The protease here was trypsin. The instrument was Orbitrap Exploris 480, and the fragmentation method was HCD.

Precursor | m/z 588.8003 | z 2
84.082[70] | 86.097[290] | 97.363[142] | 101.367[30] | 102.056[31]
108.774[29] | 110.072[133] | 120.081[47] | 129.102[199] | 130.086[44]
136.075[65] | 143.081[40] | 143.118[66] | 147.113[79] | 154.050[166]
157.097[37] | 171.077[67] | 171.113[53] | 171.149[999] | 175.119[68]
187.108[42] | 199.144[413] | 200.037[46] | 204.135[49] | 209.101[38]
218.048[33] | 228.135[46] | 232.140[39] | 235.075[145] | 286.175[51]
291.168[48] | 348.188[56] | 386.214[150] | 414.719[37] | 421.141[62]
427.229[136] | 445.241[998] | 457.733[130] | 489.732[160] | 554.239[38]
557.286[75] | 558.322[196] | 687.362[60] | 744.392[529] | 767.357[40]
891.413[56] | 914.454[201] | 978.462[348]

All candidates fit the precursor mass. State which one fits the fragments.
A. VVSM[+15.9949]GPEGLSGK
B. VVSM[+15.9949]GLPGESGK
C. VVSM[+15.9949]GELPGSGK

Best fit: C
Matched b and y ions by option: 10 for A, 10 for B and 13 for C.

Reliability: 0.99
Annotated peaks:
84.082	Imm-K-NH3
86.097	Imm-L/I
102.056	Imm-E
129.102	y1-H2O
130.086	y1-NH3
147.113	y1
171.149	a2
187.108	y2-NH3
199.144	b2
204.135	y2
235.075	int. SM[+15.9949]
286.175	b3
291.168	y3
348.188	y4
421.141	int. SM[+15.9949]GE
427.229	y5-H2O
445.241	y5
457.733	y10-CH4SO²⁺
489.732	y10²⁺
558.322	y6
687.362	y7
744.392	y8
891.413	y9
914.454	y10-CH4SO
978.462	y10